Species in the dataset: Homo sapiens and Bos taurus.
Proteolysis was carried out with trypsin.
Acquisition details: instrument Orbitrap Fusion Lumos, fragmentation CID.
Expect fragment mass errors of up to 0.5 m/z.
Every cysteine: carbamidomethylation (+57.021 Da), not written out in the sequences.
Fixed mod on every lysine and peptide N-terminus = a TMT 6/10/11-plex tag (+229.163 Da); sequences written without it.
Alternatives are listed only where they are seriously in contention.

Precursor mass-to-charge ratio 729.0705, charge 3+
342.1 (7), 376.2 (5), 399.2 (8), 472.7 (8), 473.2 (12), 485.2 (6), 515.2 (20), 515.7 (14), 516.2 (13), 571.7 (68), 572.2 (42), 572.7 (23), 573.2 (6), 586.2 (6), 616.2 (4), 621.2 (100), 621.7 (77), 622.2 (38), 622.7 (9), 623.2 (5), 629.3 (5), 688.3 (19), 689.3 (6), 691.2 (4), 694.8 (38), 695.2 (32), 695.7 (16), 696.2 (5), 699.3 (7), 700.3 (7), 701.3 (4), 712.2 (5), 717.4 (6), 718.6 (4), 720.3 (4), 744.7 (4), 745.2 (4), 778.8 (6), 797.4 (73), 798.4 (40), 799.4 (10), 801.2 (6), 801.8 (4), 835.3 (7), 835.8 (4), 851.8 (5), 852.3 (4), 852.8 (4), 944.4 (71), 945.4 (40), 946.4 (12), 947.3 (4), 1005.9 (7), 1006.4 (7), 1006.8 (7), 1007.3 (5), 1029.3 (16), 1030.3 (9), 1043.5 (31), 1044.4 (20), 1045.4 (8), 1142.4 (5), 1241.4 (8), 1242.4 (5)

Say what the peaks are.
621.2: b9²⁺
797.4: y7
944.4: y8
571.7: b8²⁺
945.4: y8 M+1
798.4: y7 M+1
694.8: b10²⁺
1043.5: y9
515.2: b7²⁺
1044.4: y9 M+1
688.3: b4
1029.3: b7
516.2: y4
473.2: y8²⁺
1030.3: b7 M+1
1241.4: b9
399.2: y7²⁺
700.3: y6
835.3: b13²⁺
1005.9: b16²⁺
689.3: b4 M+1
778.8: b12²⁺
1142.4: b8
1242.4: b9 M+1
629.3: y5
701.3: y6 M+1

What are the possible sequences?
AINCPEDIVFPALDILR (0.99)